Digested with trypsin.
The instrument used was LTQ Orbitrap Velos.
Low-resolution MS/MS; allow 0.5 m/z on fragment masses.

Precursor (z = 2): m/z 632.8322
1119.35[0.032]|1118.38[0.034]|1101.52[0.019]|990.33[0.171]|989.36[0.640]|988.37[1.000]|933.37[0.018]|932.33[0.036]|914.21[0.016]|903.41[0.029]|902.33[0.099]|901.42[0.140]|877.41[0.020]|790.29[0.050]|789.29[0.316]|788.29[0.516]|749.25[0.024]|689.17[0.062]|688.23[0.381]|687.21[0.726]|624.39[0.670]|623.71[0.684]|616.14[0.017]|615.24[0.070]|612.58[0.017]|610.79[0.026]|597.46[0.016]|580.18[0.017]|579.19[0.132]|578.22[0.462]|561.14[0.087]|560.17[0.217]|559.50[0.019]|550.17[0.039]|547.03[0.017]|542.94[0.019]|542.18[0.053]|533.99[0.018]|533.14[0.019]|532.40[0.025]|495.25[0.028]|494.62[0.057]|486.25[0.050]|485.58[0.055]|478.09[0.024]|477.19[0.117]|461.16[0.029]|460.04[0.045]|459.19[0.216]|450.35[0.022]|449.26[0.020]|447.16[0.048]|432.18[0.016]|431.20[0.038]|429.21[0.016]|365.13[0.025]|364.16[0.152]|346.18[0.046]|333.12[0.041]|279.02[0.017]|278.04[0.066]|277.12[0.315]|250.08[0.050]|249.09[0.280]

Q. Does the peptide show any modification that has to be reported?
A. Nope.

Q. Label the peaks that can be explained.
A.
333.12	y3 +GEK
615.24	y6 +PKG
988.37	y9 +PLY
277.12	b2 +EF
932.33	b8
1118.38	b10 +GE
249.09	a2
346.18	a3
459.19	a4
623.71	precursor-H2O(2+)
616.14	y6 isotope
933.37	b8 isotope

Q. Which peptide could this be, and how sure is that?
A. EFPLYPKGGEK
Match confidence: 85%
Lower-ranked matches: n/a

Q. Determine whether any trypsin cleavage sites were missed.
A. 1; cleavage was missed after K7.

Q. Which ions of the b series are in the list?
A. b2, b8 and b10.

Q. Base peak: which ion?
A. The ion at m/z 988.37 is y9, corresponding to the last 9 residues (PLYPKGGEK), charge 1+.